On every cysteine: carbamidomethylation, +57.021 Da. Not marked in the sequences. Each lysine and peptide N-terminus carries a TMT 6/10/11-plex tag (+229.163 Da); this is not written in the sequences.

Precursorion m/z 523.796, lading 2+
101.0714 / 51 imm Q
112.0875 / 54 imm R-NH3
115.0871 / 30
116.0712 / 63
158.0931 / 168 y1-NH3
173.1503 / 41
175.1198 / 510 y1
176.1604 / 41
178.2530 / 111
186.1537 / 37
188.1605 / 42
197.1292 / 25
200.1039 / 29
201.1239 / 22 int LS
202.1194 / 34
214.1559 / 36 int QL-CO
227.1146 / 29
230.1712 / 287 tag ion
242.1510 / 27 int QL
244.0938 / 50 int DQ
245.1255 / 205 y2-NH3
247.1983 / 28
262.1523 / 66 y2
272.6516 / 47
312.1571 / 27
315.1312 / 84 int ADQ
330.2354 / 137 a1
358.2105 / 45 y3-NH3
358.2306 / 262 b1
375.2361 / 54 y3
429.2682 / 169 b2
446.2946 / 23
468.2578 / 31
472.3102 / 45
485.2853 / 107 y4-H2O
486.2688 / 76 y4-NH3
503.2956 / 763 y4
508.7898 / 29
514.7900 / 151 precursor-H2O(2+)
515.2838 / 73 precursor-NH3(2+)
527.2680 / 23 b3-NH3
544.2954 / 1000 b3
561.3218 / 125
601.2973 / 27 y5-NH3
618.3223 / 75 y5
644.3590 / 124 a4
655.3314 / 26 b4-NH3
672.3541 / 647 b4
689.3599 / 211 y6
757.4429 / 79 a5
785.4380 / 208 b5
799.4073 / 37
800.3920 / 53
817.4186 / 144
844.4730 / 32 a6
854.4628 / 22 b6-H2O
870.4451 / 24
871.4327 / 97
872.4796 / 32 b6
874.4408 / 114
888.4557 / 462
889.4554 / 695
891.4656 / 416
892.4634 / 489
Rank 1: QADQLSR
Assignment confidence: 99%
PTMs: only the fixed ones | Elemental formula: C40[13C]4H76N13[15N]O15 | Calculated monoisotopic mass: 1045.5719 Da | Bonds covered: 6 of 6 | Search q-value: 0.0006 | Protein: Septicolysin (Dhaf_3591, B8FQS1) | Position in protein: 126-132 | Organism: Desulfitobacterium hafniense | Observed mass: 1045.577 Da

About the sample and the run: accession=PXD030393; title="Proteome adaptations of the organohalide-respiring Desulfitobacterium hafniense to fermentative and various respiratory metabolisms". The sample is from Desulfitobacterium hafniense DCB-2. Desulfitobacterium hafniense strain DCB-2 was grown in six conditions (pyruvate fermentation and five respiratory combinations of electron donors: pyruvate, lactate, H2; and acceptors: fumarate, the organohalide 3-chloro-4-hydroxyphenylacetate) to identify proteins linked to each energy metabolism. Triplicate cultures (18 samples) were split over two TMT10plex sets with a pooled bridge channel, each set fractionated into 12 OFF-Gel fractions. Experimental condition: strain: DCB-2; material: cells; extract: OFF-Gel peptide fraction; fraction: 03. Proteins were digested with trypsin. Fragmentation: HCD; instrument: Orbitrap Fusion Lumos.